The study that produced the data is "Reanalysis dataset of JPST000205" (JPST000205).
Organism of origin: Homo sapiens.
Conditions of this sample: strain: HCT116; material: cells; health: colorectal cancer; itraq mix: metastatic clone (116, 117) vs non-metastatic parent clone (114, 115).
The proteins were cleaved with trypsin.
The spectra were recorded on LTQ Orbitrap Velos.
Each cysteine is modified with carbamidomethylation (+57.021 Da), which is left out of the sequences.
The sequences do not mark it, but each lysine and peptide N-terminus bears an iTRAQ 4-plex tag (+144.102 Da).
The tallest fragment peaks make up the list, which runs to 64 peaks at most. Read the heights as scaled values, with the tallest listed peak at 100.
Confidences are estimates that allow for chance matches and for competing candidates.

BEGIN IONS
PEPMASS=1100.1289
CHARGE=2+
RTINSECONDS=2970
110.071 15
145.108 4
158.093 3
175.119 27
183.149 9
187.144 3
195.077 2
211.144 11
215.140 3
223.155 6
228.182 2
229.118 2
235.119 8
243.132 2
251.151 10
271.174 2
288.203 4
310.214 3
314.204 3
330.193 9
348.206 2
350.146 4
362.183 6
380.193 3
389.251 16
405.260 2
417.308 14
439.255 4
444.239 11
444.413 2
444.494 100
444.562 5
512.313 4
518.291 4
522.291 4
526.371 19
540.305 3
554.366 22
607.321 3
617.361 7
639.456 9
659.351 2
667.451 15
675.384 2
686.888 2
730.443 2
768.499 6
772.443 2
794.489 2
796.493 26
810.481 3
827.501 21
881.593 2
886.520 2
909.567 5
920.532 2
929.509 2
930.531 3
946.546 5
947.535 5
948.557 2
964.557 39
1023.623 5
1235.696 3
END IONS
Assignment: KHLEINPDHPIVETLR (99%)
Formula: C93[13C]6H163N27[15N]2O27
Precursor mass error: +0.8 ppm
Explained intensity: 68%
Cleavages seen: 14 of 15
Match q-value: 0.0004
Precursor neutral mass: 2198.243 Da
What each peak is:
ion	m/z
H immonium	110.071
y(1)-NH3	158.093
y(1)	175.119
internal PI-CO	183.149
internal TL-CO	187.144
internal PI	211.144
internal TL	215.140
internal HL-CO	223.155
internal VE	229.118
internal HP	235.119
internal LE	243.132
internal HL	251.151
y(2)-NH3	271.174
y(2)	288.203
internal PIV	310.214
internal HPI	348.206
internal PDH	350.146
internal HLE-H2O	362.183
internal HLE	380.193
y(3)	389.251
b(1)	417.308
internal PIVE	439.255
y(4)	518.291
a(2)	526.371
internal PIVET	540.305
b(2)	554.366
y(5)	617.361
a(3)	639.456
internal PDHPIV	659.351
b(3)	667.451
b(9) 2+	686.888
y(6)	730.443
a(4)	768.499
b(4)	796.493
y(7)-NH3	810.481
y(7)	827.501
b(5)	909.567
y(8)-H2O	946.546
y(8)-NH3	947.535
y(8)	964.557
b(6)	1023.623
b(8)	1235.696